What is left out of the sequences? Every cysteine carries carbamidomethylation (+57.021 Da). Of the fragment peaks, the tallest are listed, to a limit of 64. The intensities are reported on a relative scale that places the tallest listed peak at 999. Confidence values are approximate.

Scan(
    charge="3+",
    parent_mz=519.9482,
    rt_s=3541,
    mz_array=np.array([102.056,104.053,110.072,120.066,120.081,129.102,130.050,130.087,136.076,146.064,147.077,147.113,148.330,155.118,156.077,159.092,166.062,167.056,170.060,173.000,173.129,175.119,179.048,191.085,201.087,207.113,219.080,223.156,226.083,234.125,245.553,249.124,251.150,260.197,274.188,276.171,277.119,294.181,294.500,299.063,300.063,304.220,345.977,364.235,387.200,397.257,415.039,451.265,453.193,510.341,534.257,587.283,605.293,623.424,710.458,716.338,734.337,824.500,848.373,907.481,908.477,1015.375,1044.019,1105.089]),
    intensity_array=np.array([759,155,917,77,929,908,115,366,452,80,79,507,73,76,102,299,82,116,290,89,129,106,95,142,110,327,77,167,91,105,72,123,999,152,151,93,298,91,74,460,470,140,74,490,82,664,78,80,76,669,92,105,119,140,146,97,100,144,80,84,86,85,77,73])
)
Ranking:
* KFEEAENSLLHLK, firm, 99%
PTMs: none
Calculated mass: 1556.8199 Da
From protein: Serum paraoxonase/arylesterase 2 (PON2, Q15165)
Location: 144-156
Species: Homo sapiens
Observed mass: 1556.823 Da
Specificity: one end was not made by the enzyme
Order taken from the database: K1-F2
Assigned peaks: 120.081 [immonium F] | 110.072 [immonium H] | 129.102 [y1-H2O+] | 102.056 [immonium E] | 510.341 [y4+] | 397.257 [y3+] | 147.113 [y1+] | 364.235 [internal LLH] | 130.087 [y1-NH3+] | 260.197 [y2+] | 710.458 [y6+] | 824.500 [y7+] | 623.424 [y5+] | 605.293 [b5+] | 587.283 [b5-H2O+] | 734.337 [b6+] | 276.171 [b2+] | 534.257 [b4+] | 387.200 [b3-H2O+] | 451.265 [internal SLLH] | 848.373 [b7+]

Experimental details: Origin (species): Homo sapiens. Sample conditions: material: brain microvessels; extract: tryptic peptides (FASP). The protein sample was treated with trypsin for digestion. Instrument = Q Exactive HF; fragmentation = HCD.